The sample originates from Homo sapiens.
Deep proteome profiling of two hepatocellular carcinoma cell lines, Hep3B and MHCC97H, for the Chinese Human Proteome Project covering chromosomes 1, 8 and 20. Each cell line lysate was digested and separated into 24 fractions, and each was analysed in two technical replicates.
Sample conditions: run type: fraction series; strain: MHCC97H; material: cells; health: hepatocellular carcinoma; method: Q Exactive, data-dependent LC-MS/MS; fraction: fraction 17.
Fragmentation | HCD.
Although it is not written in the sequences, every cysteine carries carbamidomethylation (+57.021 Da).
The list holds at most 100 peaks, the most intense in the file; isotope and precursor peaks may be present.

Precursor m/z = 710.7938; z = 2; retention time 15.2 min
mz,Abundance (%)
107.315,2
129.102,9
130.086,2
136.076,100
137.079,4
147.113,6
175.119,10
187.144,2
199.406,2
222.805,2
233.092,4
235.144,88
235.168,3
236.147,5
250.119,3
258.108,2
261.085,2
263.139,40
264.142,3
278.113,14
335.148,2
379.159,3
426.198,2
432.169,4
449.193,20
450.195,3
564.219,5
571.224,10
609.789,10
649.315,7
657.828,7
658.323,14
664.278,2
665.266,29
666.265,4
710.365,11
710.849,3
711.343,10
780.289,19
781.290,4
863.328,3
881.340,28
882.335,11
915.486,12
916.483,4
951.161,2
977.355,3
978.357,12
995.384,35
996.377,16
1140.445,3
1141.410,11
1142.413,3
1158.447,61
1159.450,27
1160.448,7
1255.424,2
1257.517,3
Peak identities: immonium Y (136.08), immonium Y iso1 (137.08), y1 (175.12), a2 (235.14), a2 iso1 (236.15), internal-YN-CO (250.12), b2 (263.14), b2 iso1 (264.14), internal-YN (278.11), y2 (335.15), internal-YNT (379.16), b3 (426.20), y3-NH3 (432.17), y3 (449.19), y3 iso1 (450.20), y4 (564.22), y5 (665.27), y5 iso1 (666.27), y6 (780.29), y6 iso1 (781.29), y7-H2O (863.33), y7 (881.34), y7 iso1 (882.34), y8-NH3 (978.36), y8 (995.38), y9-H2O (1140.45), y9-NH3 (1141.41), y9-NH3 iso1 (1142.41), y9 (1158.45), y9 iso1 (1159.45), y9 iso2 (1160.45), y10 (1257.52)
Candidate: YVYNTDTDNCR (very strong, 99%)
Chemical formula: C58H85N17O23S; Calculated mass: 1419.5725 Da; Precursor error: +0.4 ppm; Source protein: Golgi reassembly-stacking protein 2 (GORASP2, Q9H8Y8); Residues: 164-174; Organism: Homo sapiens; Measured neutral mass: 1419.573 Da